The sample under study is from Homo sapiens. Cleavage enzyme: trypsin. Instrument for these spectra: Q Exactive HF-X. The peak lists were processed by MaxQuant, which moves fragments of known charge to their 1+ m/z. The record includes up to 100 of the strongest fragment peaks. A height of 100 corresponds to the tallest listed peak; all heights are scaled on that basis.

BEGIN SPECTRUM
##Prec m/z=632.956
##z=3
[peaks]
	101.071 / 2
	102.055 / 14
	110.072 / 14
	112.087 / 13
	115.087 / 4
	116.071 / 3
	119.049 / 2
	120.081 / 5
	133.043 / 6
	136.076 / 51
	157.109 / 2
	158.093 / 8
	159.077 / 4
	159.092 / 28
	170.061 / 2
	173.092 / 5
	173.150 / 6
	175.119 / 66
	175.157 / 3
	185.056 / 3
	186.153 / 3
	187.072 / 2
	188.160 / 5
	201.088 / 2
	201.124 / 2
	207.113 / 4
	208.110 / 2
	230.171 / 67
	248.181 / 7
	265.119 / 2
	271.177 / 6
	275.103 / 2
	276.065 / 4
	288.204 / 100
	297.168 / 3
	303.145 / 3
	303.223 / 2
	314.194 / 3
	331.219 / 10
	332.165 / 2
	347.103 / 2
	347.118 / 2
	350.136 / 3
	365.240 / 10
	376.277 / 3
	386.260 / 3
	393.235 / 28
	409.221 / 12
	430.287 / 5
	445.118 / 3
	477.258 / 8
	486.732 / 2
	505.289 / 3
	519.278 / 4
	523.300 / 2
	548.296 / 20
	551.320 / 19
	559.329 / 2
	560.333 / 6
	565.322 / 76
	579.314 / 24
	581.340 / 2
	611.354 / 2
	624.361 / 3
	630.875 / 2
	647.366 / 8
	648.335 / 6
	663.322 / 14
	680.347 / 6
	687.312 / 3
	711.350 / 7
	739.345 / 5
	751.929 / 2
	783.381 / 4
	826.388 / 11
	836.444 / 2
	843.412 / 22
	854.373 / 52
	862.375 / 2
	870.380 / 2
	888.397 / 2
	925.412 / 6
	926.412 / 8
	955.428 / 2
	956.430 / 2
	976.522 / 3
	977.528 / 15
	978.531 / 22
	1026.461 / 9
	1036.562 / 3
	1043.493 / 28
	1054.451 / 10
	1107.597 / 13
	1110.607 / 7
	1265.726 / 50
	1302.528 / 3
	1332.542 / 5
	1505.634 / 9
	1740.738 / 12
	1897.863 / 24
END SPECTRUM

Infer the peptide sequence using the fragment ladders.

The precursor m/z of 632.956 at charge 3+ translates to a neutral mass of 1895.846 Da.

The y series is read from the C-terminus and starts from water plus a proton (19.018):
y1 175.119: +156.101 = R
y2 331.219: +156.100 = R
y4 565.322: +234.103 = maybe A + Y, or F + S, or H + P; order not shown
y5 680.347: +115.025 = D
y6 843.412: +163.065 = Y
y8 1043.493: +200.081 = maybe A + E; order not shown
Spacing between the final y ion and MH+: 853.36 = unidentified residues

For the b series, read from the N-terminus and start from a proton (1.007):
b1 393.235: +392.228 = Y with the terminal +229.16
b2 579.314: +186.079 = W
b3 739.345: +160.031 = C(+57.02)
b4 854.373: +115.028 = D
b5 925.412: +71.039 = A
b6 1054.451: +129.039 = E
b8 1332.542: +278.091 = maybe D + Y, or F + M, or M + M(+15.99); order not shown

Reading, N- to C-terminus: [+229.1629]-YWC[+57.0215]DAEYD(234.103 Da)RR (unresolved stretches are given as masses).

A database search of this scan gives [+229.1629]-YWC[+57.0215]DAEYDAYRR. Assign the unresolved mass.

234.103: AY, 234.100 by calculation
The whole peptide comes to 1895.846 Da, against 1895.846 measured.

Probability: 0.99
Ion assignments:
- y1, 175.119
- y2, 331.219
- y4, 565.322
- y5, 680.347
- y6, 843.412
- y7++, 486.732
- y8, 1043.493
- b1, 393.235
- b2, 579.314
- b3, 739.345
- b4, 854.373
- b5, 925.412
- b6, 1054.451
- b8, 1332.542
- y1-H2O, 157.109
- y1-NH3, 158.093
- y2-NH3, 314.194
- y3-NH3, 477.258
- y4-NH3, 548.296
- y5-NH3, 663.322
- y5-NH3++, 332.165
- y6-NH3, 826.388
- y7-NH3, 955.428
- y8-NH3, 1026.461
- a1, 365.240
- a2, 551.320
- a3, 711.350
- internal DA-CO, 159.077
- internal AE-CO, 173.092
- internal DA, 187.072
- internal AE, 201.088
- internal C[+57.0215]D, 276.065
- internal C[+57.0215]DA, 347.103
- internal WC[+57.0215], 347.118
- internal YDA, 350.136
- imm(E), 102.055
- imm(R-NH3), 112.087
- imm(C(cam)), 133.043
- imm(Y), 136.076
- imm(W), 159.092
- cleaved tag, 230.171
- y7-NH3 M+1, 956.430